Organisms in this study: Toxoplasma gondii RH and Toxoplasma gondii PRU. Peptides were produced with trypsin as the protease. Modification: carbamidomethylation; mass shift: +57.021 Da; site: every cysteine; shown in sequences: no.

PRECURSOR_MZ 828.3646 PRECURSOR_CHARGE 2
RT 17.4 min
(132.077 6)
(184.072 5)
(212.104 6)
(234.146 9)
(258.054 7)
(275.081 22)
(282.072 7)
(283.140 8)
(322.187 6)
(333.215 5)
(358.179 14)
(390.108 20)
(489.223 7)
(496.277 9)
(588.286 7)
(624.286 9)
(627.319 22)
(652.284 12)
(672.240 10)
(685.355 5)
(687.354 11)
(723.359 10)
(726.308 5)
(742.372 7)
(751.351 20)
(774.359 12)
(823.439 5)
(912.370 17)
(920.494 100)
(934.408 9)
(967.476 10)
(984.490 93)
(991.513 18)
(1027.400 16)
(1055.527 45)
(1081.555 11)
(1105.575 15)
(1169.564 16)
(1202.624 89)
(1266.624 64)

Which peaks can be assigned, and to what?
234.15,y2 +SK
333.22,y3 +V
496.28,y4 +Y
627.32,y5 +M
774.36,y6 +M[+15.9949]
984.49,y8 +PL
1055.53,y9 +A
1169.56,y10 +N
1266.62,y11 +P
275.08,b2 +NC
390.11,b3 +D
672.24,b6 +PNA
823.44,y7-CH4SO
920.49,y8-CH4SO
967.48,y8-NH3
1105.58,y10-CH4SO
1202.62,y11-CH4SO
258.05,b2-NH3
212.10,internal-PN
283.14,internal-PNA
358.18,internal-PLM[+15.9949]
489.22,internal-PLM[+15.9949]M
652.28,internal-PLM[+15.9949]MY
751.35,internal-PLM[+15.9949]MYV

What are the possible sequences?
NCDPNAPLM[+15.9949]MYVSK (confidence 95%)